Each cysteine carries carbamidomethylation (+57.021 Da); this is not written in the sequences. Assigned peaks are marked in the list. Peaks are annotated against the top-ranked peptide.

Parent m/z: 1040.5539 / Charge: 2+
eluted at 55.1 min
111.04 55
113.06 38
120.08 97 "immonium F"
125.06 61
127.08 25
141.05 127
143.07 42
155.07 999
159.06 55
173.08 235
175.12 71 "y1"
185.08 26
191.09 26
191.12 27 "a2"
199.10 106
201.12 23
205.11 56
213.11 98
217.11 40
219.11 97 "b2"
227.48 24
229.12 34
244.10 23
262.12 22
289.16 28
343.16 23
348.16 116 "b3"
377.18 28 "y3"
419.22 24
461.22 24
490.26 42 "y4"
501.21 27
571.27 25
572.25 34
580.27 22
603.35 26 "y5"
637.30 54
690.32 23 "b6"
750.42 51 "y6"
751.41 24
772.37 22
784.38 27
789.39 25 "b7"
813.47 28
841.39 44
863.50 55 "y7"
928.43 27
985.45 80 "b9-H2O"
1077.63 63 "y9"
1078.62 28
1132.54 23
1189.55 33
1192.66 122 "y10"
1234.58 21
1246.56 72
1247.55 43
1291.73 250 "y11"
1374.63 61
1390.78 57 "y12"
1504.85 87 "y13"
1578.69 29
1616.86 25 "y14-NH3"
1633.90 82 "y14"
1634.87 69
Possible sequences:
1. FAEVENVVDTILFLLSDR (confident, 99%)
Monoisotopic mass: 2079.0888 Da; Error: +2.1 ppm; Matched intensity: 33%; Bonds covered: 14 of 17; Species: Bos taurus

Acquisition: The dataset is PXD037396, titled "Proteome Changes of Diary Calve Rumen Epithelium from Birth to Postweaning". The sample was sourced from Bos taurus. Sample details: strain: Holstein; material: rumen epithelium. The digestion used trypsin. Peptides were fragmented with HCD and the spectra were recorded on Q Exactive HF.